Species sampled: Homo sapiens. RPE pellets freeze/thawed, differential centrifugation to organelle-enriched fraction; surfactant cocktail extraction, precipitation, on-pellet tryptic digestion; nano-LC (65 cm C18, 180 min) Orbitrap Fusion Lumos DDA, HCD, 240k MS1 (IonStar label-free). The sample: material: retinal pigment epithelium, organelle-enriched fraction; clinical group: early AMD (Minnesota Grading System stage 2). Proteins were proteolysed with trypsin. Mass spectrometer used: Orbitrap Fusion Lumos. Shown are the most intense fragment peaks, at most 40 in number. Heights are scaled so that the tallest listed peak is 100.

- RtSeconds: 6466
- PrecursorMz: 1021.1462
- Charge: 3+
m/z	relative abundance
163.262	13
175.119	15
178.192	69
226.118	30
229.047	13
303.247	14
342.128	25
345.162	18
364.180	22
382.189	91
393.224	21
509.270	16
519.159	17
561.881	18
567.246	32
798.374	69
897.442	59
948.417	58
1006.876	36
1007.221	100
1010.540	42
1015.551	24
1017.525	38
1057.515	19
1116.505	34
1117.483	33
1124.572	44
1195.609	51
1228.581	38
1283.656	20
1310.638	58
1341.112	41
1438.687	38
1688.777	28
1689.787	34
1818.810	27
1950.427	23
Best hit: LMHPQPEDPAKESYQDANLVFEEFAR
Conf.: 99%
Theoretical neutral mass: 3060.4287 Da | Matched intensity: 56% | Cleavages seen: 13 of 25 | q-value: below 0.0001 | Protein match: S-arrestin (SAG, P10523) | Residues: 359-384 | Organism: Homo sapiens | Precursor neutral mass: 3060.417 Da | Stretches of unproven order: L1-H3, P4-D8, P9-A10, K11-E12, S13-Y14, F21-E23, F24-A25
Peak labels:
m/z 382.19: b3
m/z 798.37: y6
m/z 897.44: y7
m/z 1310.64: y11
m/z 948.42: b8
m/z 1195.61: y10
m/z 1124.57: y9
m/z 1010.54: y8
m/z 1438.69: y12
m/z 1116.51: b10
m/z 1689.79: y14 13C
m/z 226.12: int(PQ)
m/z 1688.78: y14
m/z 342.13: int(PED)
m/z 364.18: b3-H2O
m/z 393.22: y3
m/z 1057.52: y18++
m/z 175.12: y1